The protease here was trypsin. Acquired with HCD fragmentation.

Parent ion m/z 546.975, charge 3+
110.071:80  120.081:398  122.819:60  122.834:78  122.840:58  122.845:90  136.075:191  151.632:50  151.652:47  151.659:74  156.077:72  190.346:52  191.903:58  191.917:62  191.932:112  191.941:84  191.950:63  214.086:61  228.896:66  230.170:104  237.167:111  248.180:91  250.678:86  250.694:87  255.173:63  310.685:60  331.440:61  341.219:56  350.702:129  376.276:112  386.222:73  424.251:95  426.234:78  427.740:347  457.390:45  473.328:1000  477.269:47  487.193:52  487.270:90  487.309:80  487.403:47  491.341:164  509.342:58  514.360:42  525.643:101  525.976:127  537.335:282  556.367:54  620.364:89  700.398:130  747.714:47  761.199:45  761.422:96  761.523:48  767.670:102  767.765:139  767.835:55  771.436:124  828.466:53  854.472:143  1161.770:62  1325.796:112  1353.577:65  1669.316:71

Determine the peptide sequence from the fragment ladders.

The precursor at m/z 546.975, charge 3+, has a neutral mass of 1637.903 Da.

Reading from the C-terminal end, the y series starts at water plus a proton (19.018):
y1 376.276: +357.258 = K(+229.16)
y2 473.328: +97.052 = P
y3 620.364: +147.036 = M(+15.99)
The whole peptide (MH+) lies 1018.55 above the last y ion, matching a stretch of undetermined residues

b ions read from the N-terminal end; the starting point is a proton (1.007):
b2 424.251: +423.244 = a mass that would fit G + H, after taking off the terminal +229.16
b3 537.335: +113.084 = L/I
b4 700.398: +163.063 = Y
b5 771.436: +71.038 = A

Joining the ladders at b 771.436 and y 620.364: 248.12 = a mass that would fit F + T

Together the steps give [423.244]LYA[248.12]M(+15.99)PK(+229.16), with each open stretch written as its mass. Any L could be I.

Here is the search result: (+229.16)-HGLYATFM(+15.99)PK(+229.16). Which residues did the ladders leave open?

The gap of 423.244 is (+229.16)-HG, calculated 423.243.
The gap of 248.12 is TF, calculated 248.116.
Whole peptide: calculated 1637.901 Da, measured 1637.903.

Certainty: 0.99
Labelled peaks:
110.071	imm. H
120.081	imm. F
136.075	imm. Y
230.170	cleaved tag
237.167	y2++
310.685	y3++
350.702	b4++
376.276	y1
386.222	b5++
424.251	b2
426.234	y5-NH3++
427.740	b6-H2O++
473.328	y2
509.342	a3
525.643	precursor-CH4SO+++
525.976	precursor-CH4SO+++ 13C
537.335	b3
556.367	y3-CH4SO
620.364	y3
700.398	b4
771.436	b5
854.472	b6-H2O